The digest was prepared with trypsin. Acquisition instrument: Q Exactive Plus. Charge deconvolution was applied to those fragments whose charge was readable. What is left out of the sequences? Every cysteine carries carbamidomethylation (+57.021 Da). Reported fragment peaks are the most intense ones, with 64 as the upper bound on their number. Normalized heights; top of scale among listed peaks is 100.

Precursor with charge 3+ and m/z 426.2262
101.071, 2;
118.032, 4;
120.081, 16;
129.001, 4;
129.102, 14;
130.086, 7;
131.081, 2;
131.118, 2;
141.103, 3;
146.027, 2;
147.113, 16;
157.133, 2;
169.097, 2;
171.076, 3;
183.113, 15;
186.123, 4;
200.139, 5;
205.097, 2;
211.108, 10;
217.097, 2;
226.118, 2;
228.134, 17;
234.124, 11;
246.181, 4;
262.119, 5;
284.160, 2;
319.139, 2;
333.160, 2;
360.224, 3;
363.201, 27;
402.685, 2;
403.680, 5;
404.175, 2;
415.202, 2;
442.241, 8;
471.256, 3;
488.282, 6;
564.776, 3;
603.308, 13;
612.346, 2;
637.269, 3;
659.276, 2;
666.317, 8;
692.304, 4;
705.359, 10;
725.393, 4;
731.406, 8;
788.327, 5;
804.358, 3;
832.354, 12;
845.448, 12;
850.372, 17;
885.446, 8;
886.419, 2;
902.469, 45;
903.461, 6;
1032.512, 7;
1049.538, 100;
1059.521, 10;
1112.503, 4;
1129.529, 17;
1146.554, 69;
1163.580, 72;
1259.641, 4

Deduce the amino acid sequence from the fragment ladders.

Charge 3+ and m/z 426.2262 put the neutral mass of the precursor at 1275.657 Da.

The y ions, taken from the C-terminus, build up from water plus a proton (19.018):
y1 147.113: +128.095 = K
y2 246.181: +99.068 = V
y3 360.224: +114.043 = N
y4 488.282: +128.058 = Q
y5 603.308: +115.026 = D
y6 731.406: +128.098 = K
y7 845.448: +114.042 = N
y8 902.469: +57.021 = G
y9 1049.538: +147.069 = F
y10 1163.580: +114.042 = N
The whole peptide (MH+) lies 113.08 above the last y ion, matching L/I

The peptide comes out as LNFGNKDQNVK, calculated mass 1275.657 Da. The ladders do not distinguish L from I.

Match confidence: 0.99
Fragment assignments: [(101.071, "Imm-Q"), (120.081, "Imm-F"), (129.102, "y1-H2O"), (130.086, "y1-NH3"), (147.113, "y1"), (200.139, "a2"), (205.097, "internal FG"), (211.108, "b2-NH3"), (228.134, "b2"), (234.124, "internal NF-CO"), (246.181, "y2"), (262.119, "internal NF"), (319.139, "internal NFG"), (360.224, "y3"), (415.202, "b4-NH3"), (471.256, "y4-NH3"), (488.282, "y4"), (603.308, "y5"), (731.406, "y6"), (845.448, "y7"), (885.446, "y8-NH3"), (902.469, "y8"), (1032.512, "y9-NH3"), (1049.538, "y9"), (1146.554, "y10-NH3"), (1163.580, "y10")]